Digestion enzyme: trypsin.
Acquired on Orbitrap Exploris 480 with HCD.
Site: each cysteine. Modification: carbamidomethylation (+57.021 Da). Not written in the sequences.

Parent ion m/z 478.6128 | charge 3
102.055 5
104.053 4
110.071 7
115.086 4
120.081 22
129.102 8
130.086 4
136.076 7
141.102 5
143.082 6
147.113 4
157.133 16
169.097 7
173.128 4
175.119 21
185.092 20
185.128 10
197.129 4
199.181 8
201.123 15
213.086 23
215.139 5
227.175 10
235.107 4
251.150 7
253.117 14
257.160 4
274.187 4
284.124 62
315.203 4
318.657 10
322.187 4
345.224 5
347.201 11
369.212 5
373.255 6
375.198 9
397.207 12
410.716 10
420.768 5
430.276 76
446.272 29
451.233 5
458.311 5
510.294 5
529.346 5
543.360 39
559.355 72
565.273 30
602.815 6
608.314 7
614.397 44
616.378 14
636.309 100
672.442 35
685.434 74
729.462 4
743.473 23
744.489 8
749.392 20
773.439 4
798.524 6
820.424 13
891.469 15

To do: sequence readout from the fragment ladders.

At charge 3+, a precursor m/z of 478.6128 gives a neutral mass of 1432.817 Da.

y series, C-terminal end first, starting from the mass of water plus a proton (19.018):
y1 175.119: +156.101 = R
y2 274.187: +99.068 = V
y3 373.255: +99.068 = V
y4 430.276: +57.021 = G
y5 543.360: +113.084 = L/I
y6 614.397: +71.037 = A
y7 685.434: +71.037 = A
y8 798.524: +113.090 = L/I
Interval from the last y ion to the full peptide (MH+): 635.30 = residues not identified by this step

With a proton (1.007) as the starting point, the b ladder from the N-terminus reads:
b2 251.150: +250.143 = a gap that may be H + L/I (this step gives no order)
b3 322.187: +71.037 = A
b4 451.233: +129.046 = E
b5 565.273: +114.040 = N
b6 636.309: +71.036 = A
b7 749.392: +113.083 = L/I
b8 820.424: +71.032 = A
b9 891.469: +71.045 = A

That gives [gap 250.143]AENALAALGVVR; these steps do not settle the rest. Leu and Ile weigh the same, so both are written L.

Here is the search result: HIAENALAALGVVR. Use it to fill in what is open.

250.143: HI, 250.143 by calculation
Total: 1432.815 Da calculated, 1432.817 Da from the precursor.

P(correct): 99%
Assigned peaks: 175.119: y1, 274.187: y2, 373.255: y3, 430.276: y4, 543.360: y5, 614.397: y6, 685.434: y7, 798.524: y8, 251.150: b2, 322.187: b3, 451.233: b4, 565.273: b5, 636.309: b6, 318.657: b6++, 749.392: b7, 375.198: b7++, 820.424: b8, 410.716: b8++, 891.469: b9, 257.160: y2-NH3, 608.314: a6, 115.086: AA-CO internal, 143.082: AA internal, 157.133: IA-CO internal, 185.128: IA internal, 102.055: imm E, 110.071: imm H